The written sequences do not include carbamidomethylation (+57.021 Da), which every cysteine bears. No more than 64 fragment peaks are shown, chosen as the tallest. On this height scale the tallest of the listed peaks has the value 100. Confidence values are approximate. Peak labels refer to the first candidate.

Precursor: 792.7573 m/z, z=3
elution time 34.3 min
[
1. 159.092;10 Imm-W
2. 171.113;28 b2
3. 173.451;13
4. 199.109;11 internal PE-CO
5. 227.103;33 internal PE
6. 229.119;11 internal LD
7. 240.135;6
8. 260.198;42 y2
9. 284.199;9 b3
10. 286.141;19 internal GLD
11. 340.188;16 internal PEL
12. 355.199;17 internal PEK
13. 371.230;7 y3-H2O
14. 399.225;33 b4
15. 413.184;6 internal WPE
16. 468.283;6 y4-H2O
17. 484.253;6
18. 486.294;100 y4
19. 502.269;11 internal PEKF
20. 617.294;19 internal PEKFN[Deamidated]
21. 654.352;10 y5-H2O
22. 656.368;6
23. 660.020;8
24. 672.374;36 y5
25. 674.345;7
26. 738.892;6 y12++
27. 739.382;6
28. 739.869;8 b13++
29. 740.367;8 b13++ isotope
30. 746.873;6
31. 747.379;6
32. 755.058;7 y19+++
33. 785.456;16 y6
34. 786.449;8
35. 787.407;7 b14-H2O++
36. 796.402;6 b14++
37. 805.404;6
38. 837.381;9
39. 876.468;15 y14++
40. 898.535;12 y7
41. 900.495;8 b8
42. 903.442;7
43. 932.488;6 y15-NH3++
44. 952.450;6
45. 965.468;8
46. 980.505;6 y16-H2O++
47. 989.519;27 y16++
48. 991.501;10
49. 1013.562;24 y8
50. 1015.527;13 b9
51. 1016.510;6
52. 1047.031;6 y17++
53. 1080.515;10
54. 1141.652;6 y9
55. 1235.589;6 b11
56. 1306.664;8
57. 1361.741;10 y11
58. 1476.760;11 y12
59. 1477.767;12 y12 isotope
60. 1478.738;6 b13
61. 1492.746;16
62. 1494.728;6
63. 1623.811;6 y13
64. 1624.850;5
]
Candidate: LGLDPEKFN[Deamidated]GYKDLLWPELK 99%
Formula: C113H170N24O32 | Intensity explained: 79% | Cleavages seen: 15 of 19 | From protein: ABC transporter, solute-binding protein (HMPREF0397_0709, D5RBX4) | Residues: 151-170 | Species: Fusobacterium nucleatum | Neutral mass: 2375.250 Da

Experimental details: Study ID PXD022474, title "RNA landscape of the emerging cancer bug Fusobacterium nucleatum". Sample species: Fusobacterium nucleatum subsp. nucleatum ATCC 23726. Recorded for this sample: strain: ATCC 23726. Digest: trypsin. Instrument: Orbitrap Fusion (fragmentation by HCD).